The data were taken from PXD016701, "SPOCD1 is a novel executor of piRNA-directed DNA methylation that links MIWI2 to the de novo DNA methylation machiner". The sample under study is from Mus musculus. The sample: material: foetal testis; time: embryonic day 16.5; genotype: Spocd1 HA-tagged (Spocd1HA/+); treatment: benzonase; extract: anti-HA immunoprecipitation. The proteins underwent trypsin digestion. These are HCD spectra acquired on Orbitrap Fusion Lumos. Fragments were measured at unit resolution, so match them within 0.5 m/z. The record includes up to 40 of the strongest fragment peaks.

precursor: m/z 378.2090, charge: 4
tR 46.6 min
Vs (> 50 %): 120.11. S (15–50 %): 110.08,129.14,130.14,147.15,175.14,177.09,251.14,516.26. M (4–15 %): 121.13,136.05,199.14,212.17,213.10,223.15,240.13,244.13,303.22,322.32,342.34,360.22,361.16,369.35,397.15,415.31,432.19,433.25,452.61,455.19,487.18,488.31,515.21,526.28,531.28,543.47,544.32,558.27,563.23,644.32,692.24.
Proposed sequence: GFTTQAHLKEHLK
Est. probability: 98%
Monoisotopic mass: 1508.8100 Da
Precursor mass error: -2.0 ppm
Bonds covered: 5 of 12
Source protein: Zinc finger and BTB domain-containing protein 14 (Zbtb14, Q08376)
Position in protein: 313-325
Precursor neutral mass: 1508.807 Da
Ion assignments:
y1 147.15
y3 397.15
y3++ 199.14
y4 526.28
y7++ 452.61
y8++ 488.31
y1-H2O 129.14
a2 177.09
Imm-H 110.08
Imm-F 120.11